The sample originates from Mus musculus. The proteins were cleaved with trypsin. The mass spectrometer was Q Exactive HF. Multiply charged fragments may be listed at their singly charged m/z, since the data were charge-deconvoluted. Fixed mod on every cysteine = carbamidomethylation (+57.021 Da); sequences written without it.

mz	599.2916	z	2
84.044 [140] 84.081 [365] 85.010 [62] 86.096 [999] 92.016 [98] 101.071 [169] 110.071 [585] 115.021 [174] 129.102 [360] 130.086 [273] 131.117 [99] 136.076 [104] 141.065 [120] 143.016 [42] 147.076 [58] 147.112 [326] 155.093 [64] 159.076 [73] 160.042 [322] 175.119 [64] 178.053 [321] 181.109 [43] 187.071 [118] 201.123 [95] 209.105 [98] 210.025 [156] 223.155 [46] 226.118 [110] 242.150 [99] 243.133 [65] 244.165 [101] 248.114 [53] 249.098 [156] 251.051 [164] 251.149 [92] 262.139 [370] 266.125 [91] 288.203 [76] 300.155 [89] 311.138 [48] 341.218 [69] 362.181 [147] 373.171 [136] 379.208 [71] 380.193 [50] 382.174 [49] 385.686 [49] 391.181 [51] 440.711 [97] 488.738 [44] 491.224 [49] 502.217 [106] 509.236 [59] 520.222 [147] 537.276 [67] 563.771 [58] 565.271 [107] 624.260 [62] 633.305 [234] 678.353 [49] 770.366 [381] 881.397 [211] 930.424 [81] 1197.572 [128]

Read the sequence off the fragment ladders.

The precursor at m/z 599.2916, charge 2+, has a neutral mass of 1196.569 Da.

We read the y series from the C-terminus, starting from water plus a proton (19.018):
y1 147.112: +128.094 = K
y2 262.139: +115.027 = D
y3 391.181: +129.042 = E
y4 520.222: +129.041 = E
y5 633.305: +113.083 = L/I
y6 770.366: +137.061 = H
Gap from the last y ion to MH+: 427.21 = an unread stretch

b series, N-terminal end first, starting from the mass of a proton (1.007):
b ion 187.071: +186.064 = possibly W, or A + D, or E + G
b ion 300.155: +113.084 = L/I
b ion 565.271: +265.116 = possibly H + Q
b ion 678.353: +113.082 = L/I

Joining the ladders at b 300.155 and y 770.366: 128.06 = Q

The steps fix <186.064>LQHLEEDK, where a mass stands for residues that they leave open. Leu and Ile weigh the same, so both are written L.

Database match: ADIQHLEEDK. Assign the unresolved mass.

186.064 Da is AD, whose residues add up to 186.064.
Total: 1196.567 Da calculated, 1196.569 Da from the precursor.

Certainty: 99%
What each peak is: E-H2O immonium = 84.044 | K-NH3 immonium = 84.081 | L/I immonium = 86.096 | Q immonium = 101.071 | H immonium = 110.071 | y1-H2O = 129.102 | y1-NH3 = 130.086 | y1 = 147.112 | a2 = 159.076 | b2 = 187.071 | internal HL-CO = 223.155 | internal IQ = 242.150 | internal LE = 243.133 | internal HL = 251.149 | y2 = 262.139 | internal QH = 266.125 | b3 = 300.155 | internal HLE-H2O = 362.181 | y3-H2O = 373.171 | internal IQH = 379.208 | internal HLE = 380.193 | y6^2+ = 385.686 | y3 = 391.181 | y7-H2O^2+ = 440.711 | y4-H2O = 502.217 | internal HLEE = 509.236 | y4 = 520.222 | a5 = 537.276 | y9^2+ = 563.771 | b5 = 565.271 | y5 = 633.305 | b6 = 678.353 | y6 = 770.366 | y7-NH3 = 881.397 | parent = 1197.572